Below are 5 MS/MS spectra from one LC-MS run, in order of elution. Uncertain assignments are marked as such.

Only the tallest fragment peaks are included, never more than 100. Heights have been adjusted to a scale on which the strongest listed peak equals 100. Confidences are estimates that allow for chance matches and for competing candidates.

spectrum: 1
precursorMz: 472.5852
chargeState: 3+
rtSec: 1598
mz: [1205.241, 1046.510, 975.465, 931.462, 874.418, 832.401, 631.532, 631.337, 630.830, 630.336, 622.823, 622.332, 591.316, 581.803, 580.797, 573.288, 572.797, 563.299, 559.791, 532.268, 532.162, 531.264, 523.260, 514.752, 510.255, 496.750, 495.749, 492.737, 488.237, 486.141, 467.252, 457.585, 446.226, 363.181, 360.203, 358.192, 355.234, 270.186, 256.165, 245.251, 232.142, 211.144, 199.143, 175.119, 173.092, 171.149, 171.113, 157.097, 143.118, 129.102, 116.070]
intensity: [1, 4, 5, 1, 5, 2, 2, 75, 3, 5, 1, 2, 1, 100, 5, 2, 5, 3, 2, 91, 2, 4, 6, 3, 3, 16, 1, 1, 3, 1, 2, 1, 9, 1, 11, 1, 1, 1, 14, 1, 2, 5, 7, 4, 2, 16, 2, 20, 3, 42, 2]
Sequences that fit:
1. GVVVATGDRT(-h2o)VM(ox)GR: 40%
2. GVVVAT(-h2o)GDRTVM(ox)GR: 15%
3. GVVVATGD(-h2o)RTVM(ox)GR: 15%
The fragments leave the site open.
Measured neutral mass: 1414.734 Da
Interpreted peaks (best match): 129.10 [a2]; 157.10 [b2]; 175.12 [y1]; 232.14 [y2]; 256.17 [b3]; 355.23 [b4]; 495.75 [y9++]; 531.26 [y10++]; 580.80 [y11++]; 630.34 [y12++]; 832.40 [y7]

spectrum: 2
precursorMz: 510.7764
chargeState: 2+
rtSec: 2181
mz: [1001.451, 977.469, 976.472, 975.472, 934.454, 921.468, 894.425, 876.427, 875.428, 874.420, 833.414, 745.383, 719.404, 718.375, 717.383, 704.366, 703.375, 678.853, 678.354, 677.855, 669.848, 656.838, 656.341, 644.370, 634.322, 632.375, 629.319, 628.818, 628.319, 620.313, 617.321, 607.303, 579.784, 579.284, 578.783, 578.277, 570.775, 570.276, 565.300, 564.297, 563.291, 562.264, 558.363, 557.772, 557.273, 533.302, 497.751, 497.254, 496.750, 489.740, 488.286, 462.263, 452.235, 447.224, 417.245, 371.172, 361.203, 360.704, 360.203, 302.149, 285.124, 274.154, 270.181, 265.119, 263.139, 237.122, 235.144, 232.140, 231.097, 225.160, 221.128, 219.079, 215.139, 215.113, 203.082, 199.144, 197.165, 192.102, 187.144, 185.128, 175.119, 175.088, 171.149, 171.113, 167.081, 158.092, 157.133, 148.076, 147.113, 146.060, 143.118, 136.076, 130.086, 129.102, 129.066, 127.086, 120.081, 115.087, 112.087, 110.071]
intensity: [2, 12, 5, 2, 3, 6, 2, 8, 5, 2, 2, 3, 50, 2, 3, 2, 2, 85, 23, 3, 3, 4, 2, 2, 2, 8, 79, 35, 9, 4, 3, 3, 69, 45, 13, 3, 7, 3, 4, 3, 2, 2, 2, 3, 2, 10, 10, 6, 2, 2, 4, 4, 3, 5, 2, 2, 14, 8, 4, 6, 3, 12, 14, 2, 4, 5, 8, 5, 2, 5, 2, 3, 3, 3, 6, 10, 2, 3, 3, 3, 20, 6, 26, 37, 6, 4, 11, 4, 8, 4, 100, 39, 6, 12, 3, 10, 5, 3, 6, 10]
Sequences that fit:
1. VW(ox)SVASTVR: 40%
Measured neutral mass: 1019.538 Da
Interpreted peaks: 112.09 [imm R-NH3]; 158.09 [y1-NH3]; 175.12 [y1]; 274.15 [a2]; 302.15 [b2]; 360.20 [y7++]; 371.17 [b3-H2O]; 452.24 [y8-H2O++]; 462.26 [y4]; 533.30 [y5]; 628.32 [b6-H2O]; 632.38 [y6]; 719.40 [y7]; 921.47 [y8]

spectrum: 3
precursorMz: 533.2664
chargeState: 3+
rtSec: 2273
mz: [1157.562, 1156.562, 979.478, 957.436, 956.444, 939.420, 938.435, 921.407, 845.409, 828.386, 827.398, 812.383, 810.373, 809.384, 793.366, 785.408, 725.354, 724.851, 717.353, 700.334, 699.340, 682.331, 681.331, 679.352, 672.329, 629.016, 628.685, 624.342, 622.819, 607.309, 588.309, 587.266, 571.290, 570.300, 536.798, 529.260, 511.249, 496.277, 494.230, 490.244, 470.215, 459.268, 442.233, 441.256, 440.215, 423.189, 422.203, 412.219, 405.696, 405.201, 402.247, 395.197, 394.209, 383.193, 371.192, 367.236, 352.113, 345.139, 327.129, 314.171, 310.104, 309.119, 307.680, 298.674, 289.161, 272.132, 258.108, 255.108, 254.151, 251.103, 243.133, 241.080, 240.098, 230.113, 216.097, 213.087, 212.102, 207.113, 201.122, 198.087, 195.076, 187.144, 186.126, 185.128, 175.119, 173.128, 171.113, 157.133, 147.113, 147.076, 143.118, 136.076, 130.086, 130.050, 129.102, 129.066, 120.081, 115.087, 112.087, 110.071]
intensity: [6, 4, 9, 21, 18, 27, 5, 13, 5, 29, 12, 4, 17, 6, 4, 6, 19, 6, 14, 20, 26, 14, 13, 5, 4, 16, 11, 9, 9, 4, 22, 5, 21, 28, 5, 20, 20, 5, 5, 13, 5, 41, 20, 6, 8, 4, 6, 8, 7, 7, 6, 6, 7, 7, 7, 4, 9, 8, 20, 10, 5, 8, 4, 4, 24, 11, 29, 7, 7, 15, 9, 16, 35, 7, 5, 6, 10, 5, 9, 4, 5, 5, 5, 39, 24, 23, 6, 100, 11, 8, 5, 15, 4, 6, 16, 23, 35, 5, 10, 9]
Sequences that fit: no confident match
Measured neutral mass: 1596.777 Da

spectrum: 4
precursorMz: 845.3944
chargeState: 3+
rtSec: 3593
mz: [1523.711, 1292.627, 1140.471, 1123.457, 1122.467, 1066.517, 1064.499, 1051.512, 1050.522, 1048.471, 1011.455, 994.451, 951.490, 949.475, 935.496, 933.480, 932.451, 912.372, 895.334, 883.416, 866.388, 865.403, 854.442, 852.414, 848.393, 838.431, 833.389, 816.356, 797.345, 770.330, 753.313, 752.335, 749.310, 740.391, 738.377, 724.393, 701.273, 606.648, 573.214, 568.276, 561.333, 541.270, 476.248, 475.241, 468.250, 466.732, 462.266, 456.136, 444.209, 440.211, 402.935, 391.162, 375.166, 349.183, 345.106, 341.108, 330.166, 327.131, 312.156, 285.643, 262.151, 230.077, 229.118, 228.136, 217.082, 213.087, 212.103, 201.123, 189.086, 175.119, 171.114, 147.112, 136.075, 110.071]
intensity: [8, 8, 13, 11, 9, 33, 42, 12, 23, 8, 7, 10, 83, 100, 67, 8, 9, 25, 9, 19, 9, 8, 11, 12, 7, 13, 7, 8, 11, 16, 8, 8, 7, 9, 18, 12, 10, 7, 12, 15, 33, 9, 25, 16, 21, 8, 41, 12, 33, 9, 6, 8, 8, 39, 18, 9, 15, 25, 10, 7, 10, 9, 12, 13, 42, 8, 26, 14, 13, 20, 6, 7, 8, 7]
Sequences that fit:
1. TDLNPDNLQGGDDLDP(ox)NYVLSSR: 65%
Measured neutral mass: 2533.161 Da
Interpreted peaks: 136.08 [imm Y]; 175.12 [y1]; 189.09 [a2]; 201.12 [int. LS]; 212.10 [int. NP]; 213.09 [int. PD]; 217.08 [b2]; 228.14 [int. LN]; 229.12 [int. DL]; 230.08 [int. DN]; 262.15 [y2]; 312.16 [b3-H2O]; 327.13 [int. NPD]; 330.17 [b3]; 345.11 [int. GGDD]; 349.18 [y3]; 391.16 [int. P(ox)NY]; 440.21 [int. DLNP]; 444.21 [b4]; 462.27 [y4]; 476.25 [y8++]; 561.33 [y5]; 568.28 [int. PDNLQ]; 724.39 [y6]; 770.33 [b7]; 865.40 [b8-H2O]; 866.39 [b8-NH3]; 883.42 [b8]; 933.48 [y8-H2O]; 951.49 [y8]; 994.45 [b9-NH3]; 1066.52 [y9]; 1523.71 [y14]

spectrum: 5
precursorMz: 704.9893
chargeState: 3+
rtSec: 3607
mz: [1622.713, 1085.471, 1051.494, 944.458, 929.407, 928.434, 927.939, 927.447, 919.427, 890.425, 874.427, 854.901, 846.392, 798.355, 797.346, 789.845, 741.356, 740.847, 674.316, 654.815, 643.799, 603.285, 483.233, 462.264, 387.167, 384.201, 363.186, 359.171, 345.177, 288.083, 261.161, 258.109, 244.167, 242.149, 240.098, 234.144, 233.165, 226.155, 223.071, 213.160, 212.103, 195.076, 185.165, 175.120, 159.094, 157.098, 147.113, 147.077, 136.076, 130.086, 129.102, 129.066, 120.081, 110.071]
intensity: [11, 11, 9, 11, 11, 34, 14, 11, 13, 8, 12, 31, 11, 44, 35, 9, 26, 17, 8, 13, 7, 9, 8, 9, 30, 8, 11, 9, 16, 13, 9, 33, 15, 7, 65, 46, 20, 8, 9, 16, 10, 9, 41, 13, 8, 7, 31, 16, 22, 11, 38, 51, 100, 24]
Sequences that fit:
1. EQFLDGDAWTNRW(diox)VESK: 45%
2. EQFLDGDAW(diox)TNRWVESK: 40%
The fragments leave the site open.
Protein: Calreticulin (Calr, P14211)
Measured neutral mass: 2111.946 Da
Interpreted peaks (best match): 120.08 [imm F]; 129.10 [y1-H2O]; 130.09 [y1-NH3]; 147.11 [y1]; 159.09 [imm W]; 233.17 [int. FL-CO]; 234.14 [y2]; 240.10 [b2-H2O]; 258.11 [b2]; 261.16 [int. FL]; 288.08 [int. DGD]; 345.18 [y3-H2O]; 359.17 [int. AWT]; 363.19 [y3]; 387.17 [b3-H2O]; 462.26 [y4]; 603.29 [int. RW(diox)VE]; 654.82 [y10++]; 740.85 [y12++]; 789.85 [y13-NH3++]; 798.36 [y13++]; 846.39 [y14-NH3++]; 854.90 [y14++]; 919.43 [y15-H2O++]; 928.43 [y15++]

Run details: Species in the dataset: Homo sapiens and Mus musculus. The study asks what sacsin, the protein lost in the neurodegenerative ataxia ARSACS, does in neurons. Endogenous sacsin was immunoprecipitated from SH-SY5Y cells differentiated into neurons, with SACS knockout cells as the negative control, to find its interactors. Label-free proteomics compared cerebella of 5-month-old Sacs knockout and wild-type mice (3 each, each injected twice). Mouse cerebellum lysed in 8 M urea, in-solution trypsin digestion, label-free nLC-ESI-MS/MS on Orbitrap Exploris 480; sacsin immunoprecipitation eluates from differentiated SH-SY5Y cells analysed on Q Exactive HF. The digestion used trypsin. Frag. method: HCD.